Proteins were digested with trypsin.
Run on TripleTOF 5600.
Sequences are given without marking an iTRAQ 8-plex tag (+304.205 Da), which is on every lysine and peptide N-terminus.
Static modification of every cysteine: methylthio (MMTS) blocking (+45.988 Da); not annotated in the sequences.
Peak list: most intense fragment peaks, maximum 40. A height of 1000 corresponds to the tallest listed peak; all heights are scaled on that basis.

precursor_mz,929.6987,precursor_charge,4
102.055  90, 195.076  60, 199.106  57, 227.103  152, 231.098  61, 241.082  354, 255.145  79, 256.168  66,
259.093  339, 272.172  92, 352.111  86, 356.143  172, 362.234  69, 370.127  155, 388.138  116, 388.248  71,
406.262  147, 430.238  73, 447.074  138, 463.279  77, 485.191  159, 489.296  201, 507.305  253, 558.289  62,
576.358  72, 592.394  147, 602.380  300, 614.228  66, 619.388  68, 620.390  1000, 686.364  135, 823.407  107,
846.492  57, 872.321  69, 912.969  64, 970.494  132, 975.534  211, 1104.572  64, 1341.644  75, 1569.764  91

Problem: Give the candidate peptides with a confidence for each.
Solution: TTIPEEEEEEEEAAGVVVEEELFHQQGTPR
Confidence in the match: 99%

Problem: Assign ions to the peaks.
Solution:
272.172 y2+
430.238 y4+
558.289 y5+
686.364 y6+
823.407 y7+
970.494 y8+
1341.644 y11+
1569.764 y13+
912.969 y16++
406.262 b1+
507.305 b2+
620.390 b3+
846.492 b5+
975.534 b6+
1104.572 b7+
255.145 y2-NH3+
489.296 b2-H2O+
602.380 b3-H2O+
592.394 a3+
199.106 int(TP)
227.103 int(PE)
231.098 int(EE-CO)
241.082 int(EE-H2O)
256.168 int(GVV)
259.093 int(EE)
356.143 int(PEE)
370.127 int(EEE-H2O)
388.138 int(EEE)
485.191 int(PEEE)
614.228 int(PEEEE)
102.055 imm. E

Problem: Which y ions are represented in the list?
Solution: y2, y4, y5, y6, y7, y8, y11, y13 and y16.

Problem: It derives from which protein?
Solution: Lamin-B1 (LMNB1, P20700), residues 548 to 577.

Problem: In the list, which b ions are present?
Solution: b1, b2, b3, b5, b6 and b7.

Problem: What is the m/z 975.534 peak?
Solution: Identity of m/z 975.534: b6+ - the first 6 residues (TTIPEE), charge 1+.